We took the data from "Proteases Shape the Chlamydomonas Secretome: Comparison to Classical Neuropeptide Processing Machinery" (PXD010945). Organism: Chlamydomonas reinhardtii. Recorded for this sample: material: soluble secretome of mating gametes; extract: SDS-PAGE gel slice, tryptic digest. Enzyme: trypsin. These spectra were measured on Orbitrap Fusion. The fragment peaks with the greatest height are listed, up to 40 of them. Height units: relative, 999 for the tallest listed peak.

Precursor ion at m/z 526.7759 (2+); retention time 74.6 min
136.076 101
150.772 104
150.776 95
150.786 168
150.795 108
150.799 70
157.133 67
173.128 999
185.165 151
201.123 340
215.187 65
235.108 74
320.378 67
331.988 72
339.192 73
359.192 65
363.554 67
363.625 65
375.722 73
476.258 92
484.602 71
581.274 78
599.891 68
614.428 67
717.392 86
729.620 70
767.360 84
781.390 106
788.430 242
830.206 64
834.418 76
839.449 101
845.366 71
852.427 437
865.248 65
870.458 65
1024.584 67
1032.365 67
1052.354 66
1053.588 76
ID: SLASLM(ox)TWK
Reliability: 0.99
Modified residues: oxidation on M6; Monoisotopic mass: 1051.5372 Da; Mass error: +0.0 ppm; Intensity explained: 49%; Backbone bonds with an ion: 4 of 8; From protein: Glutamate dehydrogenase (CHLRE_05g232150v5, A0A2K3DS23); Neutral mass: 1051.537 Da; Stretches of unproven order: S1-L2, M6-K9
Identified fragments:
a2: 173.128
b2: 201.123
b4: 359.192
y4: 581.274
y6-CH4SO: 717.392
y6: 781.390
y7-CH4SO: 788.430
y7-H2O: 834.418
y7: 852.427